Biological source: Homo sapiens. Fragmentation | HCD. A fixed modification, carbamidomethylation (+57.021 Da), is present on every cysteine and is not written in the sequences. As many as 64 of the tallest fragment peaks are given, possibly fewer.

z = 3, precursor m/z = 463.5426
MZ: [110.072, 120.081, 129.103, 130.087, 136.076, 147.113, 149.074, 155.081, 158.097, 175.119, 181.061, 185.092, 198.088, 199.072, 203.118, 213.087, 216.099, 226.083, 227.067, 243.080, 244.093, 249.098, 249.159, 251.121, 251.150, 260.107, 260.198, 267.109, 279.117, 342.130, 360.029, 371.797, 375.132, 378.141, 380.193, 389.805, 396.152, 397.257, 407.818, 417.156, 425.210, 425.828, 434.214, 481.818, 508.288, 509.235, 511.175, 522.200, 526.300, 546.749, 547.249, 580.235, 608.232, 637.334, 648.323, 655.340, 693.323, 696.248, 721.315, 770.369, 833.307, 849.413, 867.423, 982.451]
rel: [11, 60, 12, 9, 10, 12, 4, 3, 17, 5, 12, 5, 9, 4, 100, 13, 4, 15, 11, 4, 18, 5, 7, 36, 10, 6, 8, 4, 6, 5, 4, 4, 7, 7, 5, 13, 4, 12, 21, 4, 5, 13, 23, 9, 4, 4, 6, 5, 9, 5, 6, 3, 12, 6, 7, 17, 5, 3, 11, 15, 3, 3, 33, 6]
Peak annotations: 147.113 y1 +K; 260.198 y2 +L; 397.257 y3 +H; 526.300 y4 +E; 655.340 y5 +E; 770.369 y6 +D; 867.423 y7 +P; 434.214 y7^2+; 982.451 y8 +D; 279.117 b2 +FM; 522.200 b4 +QD; 129.103 y1-18; 130.087 y1-17; 508.288 y4-18; 637.334 y5-18; 849.413 y7-18; 425.210 y7-18^2+; 546.749 y9-18^2+; 547.249 y9-17^2+; 251.121 a2; 185.092 int(DP-28); 213.087 int(DP); 216.099 int(QD-28); 244.093 int(QD); 249.098 int(EH-18); 251.150 int(HL); 260.107 int(MQ); 267.109 int(EH); 342.130 int(PDE); 375.132 int(MQD); 378.141 int(EEH-18); 380.193 int(EHL); 396.152 int(EEH); 509.235 int(EEHL); 608.232 int(PDEEH); 721.315 int(PDEEHL); 110.072 imm(H); 120.081 imm(F)
What it could be:
1. FMQDPDEEHLK (confident)
PTMs: none
Theoretical neutral mass: 1387.6078 Da
Backbone bonds with an ion: 9 of 10
Protein: PDZ and LIM domain protein 7 (PDLIM7, Q9NR12)
Location: 178-188
Observed mass: 1387.606 Da
Order not fixed by the main ion series: F1-M2